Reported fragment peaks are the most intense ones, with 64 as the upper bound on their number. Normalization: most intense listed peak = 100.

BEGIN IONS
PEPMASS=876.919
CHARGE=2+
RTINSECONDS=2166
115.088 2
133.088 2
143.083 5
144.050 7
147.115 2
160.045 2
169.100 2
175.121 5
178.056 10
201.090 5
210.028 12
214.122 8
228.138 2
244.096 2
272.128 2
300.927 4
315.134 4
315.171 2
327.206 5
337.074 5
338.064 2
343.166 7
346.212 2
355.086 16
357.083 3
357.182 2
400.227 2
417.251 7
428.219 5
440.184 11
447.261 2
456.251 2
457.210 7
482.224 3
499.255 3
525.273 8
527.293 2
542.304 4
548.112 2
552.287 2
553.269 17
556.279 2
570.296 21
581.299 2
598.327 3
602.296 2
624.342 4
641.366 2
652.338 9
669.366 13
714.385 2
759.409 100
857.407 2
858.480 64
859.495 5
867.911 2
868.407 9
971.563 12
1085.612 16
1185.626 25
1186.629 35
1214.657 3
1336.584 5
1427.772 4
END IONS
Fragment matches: {"175.121": "y1", "400.227": "y3-NH3", "417.251": "y3", "857.407": "b7", "867.911": "p-H2O 2+", "868.407": "p-NH3 2+", "1336.584": "b11"}
Candidate: RELEEAESNYDLER
Confidence in the match: possible
Neutral mass: 1751.823 Da

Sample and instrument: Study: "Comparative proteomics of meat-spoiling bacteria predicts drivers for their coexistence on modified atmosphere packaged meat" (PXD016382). Protein cleavage by trypsin. Instrument and fragmentation method: Q Exactive HF-X, HCD.